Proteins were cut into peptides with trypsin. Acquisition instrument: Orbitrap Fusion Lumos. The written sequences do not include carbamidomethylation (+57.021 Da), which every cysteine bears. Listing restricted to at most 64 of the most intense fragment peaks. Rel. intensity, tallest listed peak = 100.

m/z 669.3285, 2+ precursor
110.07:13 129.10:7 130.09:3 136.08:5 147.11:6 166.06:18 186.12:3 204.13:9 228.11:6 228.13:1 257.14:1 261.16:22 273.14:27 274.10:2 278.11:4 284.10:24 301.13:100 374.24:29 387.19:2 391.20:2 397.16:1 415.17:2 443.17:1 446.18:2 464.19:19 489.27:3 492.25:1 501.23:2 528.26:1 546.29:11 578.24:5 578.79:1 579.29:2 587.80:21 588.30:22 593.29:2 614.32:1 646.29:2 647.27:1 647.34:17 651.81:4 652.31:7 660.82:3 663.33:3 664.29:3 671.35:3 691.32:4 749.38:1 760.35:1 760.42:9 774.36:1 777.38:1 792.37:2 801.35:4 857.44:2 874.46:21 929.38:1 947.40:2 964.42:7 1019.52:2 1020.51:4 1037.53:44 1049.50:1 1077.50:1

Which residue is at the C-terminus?
K = lysine.

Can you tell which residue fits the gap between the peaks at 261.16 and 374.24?
The spacing of 113.08 matches leucine or isoleucine (L/I), whose residue mass is 113.08.

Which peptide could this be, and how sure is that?
YHYNLTGDIGGK
Reliability: confident
Also possible: none in contention

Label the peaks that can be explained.
147.11 is y1, 204.13 is y2, 261.16 is y3, 374.24 is y4, 489.27 is y5, 546.29 is y6, 647.34 is y7, 760.42 is y8, 874.46 is y9, 1037.53 is y10, 587.80 is y11^2, 301.13 is b2, 464.19 is b3, 578.24 is b4, 691.32 is b5, 792.37 is b6, 964.42 is b8, 1077.50 is b9, 129.10 is y1-18, 130.09 is y1-17, 186.12 is y2-18, 857.44 is y9-17, 1019.52 is y10-18, 1020.51 is y10-17, 578.79 is y11-18^2, 579.29 is y11-17^2, 446.18 is b3-18, 774.36 is b6-18, 947.40 is b8-17, 273.14 is a2, 663.33 is a5, 1049.50 is a9, 660.82 is parent-17^2, 228.13 is int NL, 274.10 is int TGD, 278.11 is int YN, 387.19 is int LTGD, 391.20 is int YNL, 415.17 is int HYN, 492.25 is int YNLT, 528.26 is int HYNL, 110.07 is imm. H, 136.08 is imm. Y, 588.30 is y11^2 13C

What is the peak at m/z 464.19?
That's b3 at m/z 464.19, in other words the first 3 residues (YHY), charge 1+.

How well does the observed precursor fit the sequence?
Calculation gives m/z 669.3279, hence an error of +1.0 ppm.